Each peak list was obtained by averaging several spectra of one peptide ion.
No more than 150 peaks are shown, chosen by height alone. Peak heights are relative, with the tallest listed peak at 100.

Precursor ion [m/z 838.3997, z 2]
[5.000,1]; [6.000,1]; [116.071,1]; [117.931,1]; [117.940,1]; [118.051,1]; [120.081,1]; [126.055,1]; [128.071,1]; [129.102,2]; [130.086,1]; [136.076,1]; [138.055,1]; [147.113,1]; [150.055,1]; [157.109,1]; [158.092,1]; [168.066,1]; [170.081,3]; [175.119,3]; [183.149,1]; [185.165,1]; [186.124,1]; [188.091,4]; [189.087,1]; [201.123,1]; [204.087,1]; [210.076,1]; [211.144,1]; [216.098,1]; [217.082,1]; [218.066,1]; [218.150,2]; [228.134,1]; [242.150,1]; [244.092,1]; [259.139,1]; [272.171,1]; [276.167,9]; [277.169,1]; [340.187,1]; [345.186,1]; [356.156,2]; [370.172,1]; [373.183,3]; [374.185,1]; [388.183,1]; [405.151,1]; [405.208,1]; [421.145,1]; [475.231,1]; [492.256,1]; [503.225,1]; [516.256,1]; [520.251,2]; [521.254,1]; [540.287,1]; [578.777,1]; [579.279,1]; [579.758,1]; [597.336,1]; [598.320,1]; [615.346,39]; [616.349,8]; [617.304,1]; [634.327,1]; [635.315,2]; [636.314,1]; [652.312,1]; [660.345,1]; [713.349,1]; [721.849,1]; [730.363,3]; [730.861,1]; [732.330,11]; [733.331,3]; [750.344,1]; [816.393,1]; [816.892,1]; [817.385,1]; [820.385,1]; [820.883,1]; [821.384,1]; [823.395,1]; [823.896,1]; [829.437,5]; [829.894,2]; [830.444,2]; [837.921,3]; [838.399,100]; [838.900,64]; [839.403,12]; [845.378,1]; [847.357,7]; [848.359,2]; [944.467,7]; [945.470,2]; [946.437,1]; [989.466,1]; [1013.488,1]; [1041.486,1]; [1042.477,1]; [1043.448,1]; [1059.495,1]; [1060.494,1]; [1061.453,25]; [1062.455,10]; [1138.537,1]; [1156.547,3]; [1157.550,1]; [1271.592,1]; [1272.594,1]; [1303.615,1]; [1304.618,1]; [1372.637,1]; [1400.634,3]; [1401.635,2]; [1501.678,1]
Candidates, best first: {"SERFPN(deam)DVDPIETR": "99%"}
Modifications: deamidation on N6
Backbone bonds with an ion: 11 of 13
Source protein: Pyruvate dehydrogenase E1 component (aceE, P0AFG8)
Species: Escherichia coli
Labelled peaks: 838.399 p(2+), 838.900 p(2+) iso1, 615.346 y5, 1061.453 b9, 839.403 p(2+) iso2, 732.330 b6, 1062.455 b9 iso1, 276.167 y2, 616.349 y5 iso1, 944.467 y8, 847.357 b7, 829.437 y7, 1156.547 y10, 373.183 b3, 1400.634 b12, 175.119 y1, 733.331 b6 iso1, 945.470 y8 iso1, 848.359 b7 iso1, 520.251 b4, 1401.635 b12 iso1, 829.894 p-NH3(2+), 356.156 b3-NH3, 830.444 y7 iso1, 1157.550 y10 iso1, 1059.495 y9, 1060.494 y9 iso1, 578.777 y10(2+), 598.320 y5-NH3, 1303.615 y11, 217.082 b2, 1271.592 b11, 492.256 a4, 259.139 y2-NH3, 120.081 imm(F), 277.169 y2 iso1, 158.092 y1-NH3, 503.225 b4-NH3, 1043.448 b9-H2O, 579.279 y10(2+) iso1, 1304.618 y11 iso1, 1041.486 y9-H2O, 652.312 y11(2+), 1501.678 b13, 340.187 int. PIE, 617.304 b5, 721.849 y12-NH3(2+), 1372.637 a12, 1272.594 b11 iso1, 1042.477 y9-NH3, 597.336 y5-H2O, 579.758 b10(2+), 183.149 int. PI-CO, 388.183 y3-NH3, 405.208 y3, 374.185 b3 iso1, 713.349 y6-NH3, 1138.537 y10-H2O, 521.254 b4 iso1, 211.144 int. PI, 189.087 a2, 345.186 a3, 516.256 int. RFPN(deam), 157.109 y1-H2O

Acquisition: The sample derives from Escherichia coli. Fragment ions were generated by HCD.